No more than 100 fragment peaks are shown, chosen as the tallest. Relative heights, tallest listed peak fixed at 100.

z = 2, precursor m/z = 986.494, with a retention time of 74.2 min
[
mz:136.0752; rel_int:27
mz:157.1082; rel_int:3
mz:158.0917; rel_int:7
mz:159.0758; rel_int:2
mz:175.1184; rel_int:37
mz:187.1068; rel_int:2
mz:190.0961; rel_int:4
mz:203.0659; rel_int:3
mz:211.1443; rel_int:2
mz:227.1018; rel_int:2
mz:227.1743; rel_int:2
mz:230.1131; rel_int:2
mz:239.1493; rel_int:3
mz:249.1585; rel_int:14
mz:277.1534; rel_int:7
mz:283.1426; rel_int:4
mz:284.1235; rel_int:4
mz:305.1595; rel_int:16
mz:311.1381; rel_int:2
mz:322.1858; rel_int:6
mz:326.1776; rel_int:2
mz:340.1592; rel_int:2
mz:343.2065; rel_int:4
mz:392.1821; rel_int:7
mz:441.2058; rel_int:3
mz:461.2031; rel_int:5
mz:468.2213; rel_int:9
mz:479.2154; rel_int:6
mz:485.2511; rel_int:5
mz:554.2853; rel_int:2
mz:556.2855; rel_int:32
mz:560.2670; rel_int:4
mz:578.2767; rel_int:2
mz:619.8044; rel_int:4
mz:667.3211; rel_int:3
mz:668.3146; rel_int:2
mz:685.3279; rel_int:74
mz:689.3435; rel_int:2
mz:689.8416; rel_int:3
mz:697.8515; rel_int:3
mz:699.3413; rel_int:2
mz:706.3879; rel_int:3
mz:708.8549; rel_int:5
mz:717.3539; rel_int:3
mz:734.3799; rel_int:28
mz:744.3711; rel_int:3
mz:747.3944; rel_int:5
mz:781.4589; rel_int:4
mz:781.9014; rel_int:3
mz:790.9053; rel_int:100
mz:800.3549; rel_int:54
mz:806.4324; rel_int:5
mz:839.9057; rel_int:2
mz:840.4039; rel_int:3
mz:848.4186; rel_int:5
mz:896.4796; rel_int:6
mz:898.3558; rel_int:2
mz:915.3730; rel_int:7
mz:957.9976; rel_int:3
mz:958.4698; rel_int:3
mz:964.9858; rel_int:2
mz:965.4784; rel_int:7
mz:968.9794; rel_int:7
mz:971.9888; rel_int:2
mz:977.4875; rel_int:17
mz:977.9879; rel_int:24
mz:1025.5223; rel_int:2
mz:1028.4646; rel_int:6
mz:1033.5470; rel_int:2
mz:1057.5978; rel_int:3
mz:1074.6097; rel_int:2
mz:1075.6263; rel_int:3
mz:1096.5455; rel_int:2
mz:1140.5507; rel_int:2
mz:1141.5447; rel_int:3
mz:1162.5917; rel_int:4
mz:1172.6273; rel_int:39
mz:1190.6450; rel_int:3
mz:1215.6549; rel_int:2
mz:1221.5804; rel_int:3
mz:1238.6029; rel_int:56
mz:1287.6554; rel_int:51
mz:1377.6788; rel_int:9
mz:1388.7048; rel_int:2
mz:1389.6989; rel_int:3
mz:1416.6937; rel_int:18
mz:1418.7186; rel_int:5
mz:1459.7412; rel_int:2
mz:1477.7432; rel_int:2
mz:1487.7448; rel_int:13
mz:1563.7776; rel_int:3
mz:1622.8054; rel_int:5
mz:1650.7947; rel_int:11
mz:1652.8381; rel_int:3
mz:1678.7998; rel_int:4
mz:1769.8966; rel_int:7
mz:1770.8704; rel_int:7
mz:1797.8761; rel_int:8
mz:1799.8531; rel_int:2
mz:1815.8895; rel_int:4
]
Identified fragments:
* 175.1184 = y1 +R
* 322.1858 = y2 +F
* 485.2511 = y3 +Y
* 556.2855 = y4 +A
* 685.3279 = y5 +E
* 800.3549 = y6 +D
* 915.3730 = y7 +D
* 1028.4646 = y8 +L
* 1141.5447 = y9 +L
* 1238.6029 = y10 +P
* 619.8044 = y10^2
* 697.8515 = y11^2 +R
* 747.3944 = y12^2 +V
* 790.9053 = y13^2 +S
* 848.4186 = y14^2 +D
* 277.1534 = b2 +YL
* 392.1821 = b3 +D
* 479.2154 = b4 +S
* 578.2767 = b5 +V
* 734.3799 = b6 +R
* 1057.5978 = b9 +PLL
* 1172.6273 = b10 +D
* 1287.6554 = b11 +D
* 1416.6937 = b12 +E
* 708.8549 = b12^2
* 1487.7448 = b13 +A
* 744.3711 = b13^2
* 1650.7947 = b14 +Y
* 1797.8761 = b15 +F
* 157.1082 = y1-H2O
* 158.0917 = y1-NH3
* 305.1595 = y2-NH3
* 468.2213 = y3-NH3
* 667.3211 = y5-H2O
* 898.3558 = y7-NH3
* 1221.5804 = y10-NH3
* 1377.6788 = y11-NH3
* 689.3435 = y11-NH3^2
* 1563.7776 = y13-NH3
* 781.9014 = y13-H2O^2
* 1678.7998 = y14-NH3
* 839.9057 = y14-NH3^2
* 461.2031 = b4-H2O
* 560.2670 = b5-H2O
* 717.3539 = b6-NH3
* 249.1585 = a2
* 706.3879 = a6
* 1388.7048 = a12
* 1459.7412 = a13
* 1622.8054 = a14
* 977.4875 = prec-H2O^2
* 187.1068 = internal SV
* 203.0659 = internal DS
* 211.1443 = internal PL
* 227.1743 = internal LL
* 283.1426 = internal YF-CO
* 311.1381 = internal YF
* 343.2065 = internal SVR
* 136.0752 = immonium Y
* 689.8416 = y11-NH3^2 13C
* 840.4039 = y14-NH3^2 13C
* 977.9879 = prec-H2O^2 13C
* 1389.6989 = a12 13C
Leading candidate: YLDSVRPLLDDEAYFR [99%]
Mods: none
Formula: C90H134N22O28
Bonds covered: 14 of 15
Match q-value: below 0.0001
Neutral mass: 1970.973 Da
Order taken from the database: Y1-L2

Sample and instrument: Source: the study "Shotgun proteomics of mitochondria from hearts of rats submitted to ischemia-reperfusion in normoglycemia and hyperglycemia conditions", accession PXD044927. The sample was sourced from Rattus norvegicus. Cleavage enzyme: trypsin. Acquisition was done on Q Exactive HF.